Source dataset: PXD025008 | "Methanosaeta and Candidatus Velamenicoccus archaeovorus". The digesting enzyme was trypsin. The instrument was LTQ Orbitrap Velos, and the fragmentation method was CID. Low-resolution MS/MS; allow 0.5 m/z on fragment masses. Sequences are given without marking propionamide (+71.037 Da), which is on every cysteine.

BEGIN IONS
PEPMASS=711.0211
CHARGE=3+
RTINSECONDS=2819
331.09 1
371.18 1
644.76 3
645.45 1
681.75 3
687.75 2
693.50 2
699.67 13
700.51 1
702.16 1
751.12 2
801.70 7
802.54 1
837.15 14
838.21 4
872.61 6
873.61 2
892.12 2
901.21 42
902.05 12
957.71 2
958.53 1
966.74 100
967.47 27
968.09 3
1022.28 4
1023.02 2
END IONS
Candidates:
  AQMGAATFTIYESDGATLRK (prob. 90%)
Modifications: none
Calculated monoisotopic mass: 2130.0416 Da
Intensity explained: 68%
Cleavages seen: 6 of 19
Measured neutral mass: 2130.041 Da
Order not shown by the fragments: A1-Q2, F8-K20
Peaks accounted for: y18+++ 644.76, y13++ 751.12, y14++ 801.70, y15++ 837.15, y16++ 872.61, y17++ 901.21, y18-H2O++ 957.71, y18++ 966.74